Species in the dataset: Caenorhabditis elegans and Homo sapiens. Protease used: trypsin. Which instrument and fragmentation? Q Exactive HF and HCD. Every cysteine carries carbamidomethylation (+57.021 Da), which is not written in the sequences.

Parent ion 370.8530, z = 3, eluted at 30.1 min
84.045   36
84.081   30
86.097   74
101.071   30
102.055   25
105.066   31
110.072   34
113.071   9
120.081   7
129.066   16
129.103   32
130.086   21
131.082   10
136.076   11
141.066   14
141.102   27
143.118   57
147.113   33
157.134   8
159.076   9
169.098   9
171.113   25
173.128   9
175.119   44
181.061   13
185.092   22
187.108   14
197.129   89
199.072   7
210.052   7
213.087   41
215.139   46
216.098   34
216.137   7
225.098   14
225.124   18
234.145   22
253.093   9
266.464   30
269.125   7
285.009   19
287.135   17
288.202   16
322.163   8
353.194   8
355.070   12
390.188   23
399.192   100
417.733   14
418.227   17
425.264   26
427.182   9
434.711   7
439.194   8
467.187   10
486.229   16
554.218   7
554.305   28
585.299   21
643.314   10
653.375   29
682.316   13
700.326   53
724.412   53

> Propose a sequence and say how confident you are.
ELAPDVDHSK (prob. 99%)

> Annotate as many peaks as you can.
E-H2O immonium (84.045) | K-NH3 immonium (84.081) | L/I immonium (86.097) | a1 (102.055) | H immonium (110.072) | y1-H2O (129.103) | y1-NH3 (130.086) | y1 (147.113) | a2 (215.139) | y2-H2O (216.137) | b2-H2O (225.124) | y2 (234.145) | y7+++ (266.464) | y3-H2O (353.194) | y7-H2O++ (390.188) | y7++ (399.192) | PDVD internal (427.182) | y8++ (434.711) | VDHS internal (439.194) | DVDH internal (467.187) | y4 (486.229) | y5 (585.299) | y6-H2O (682.316) | y6 (700.326)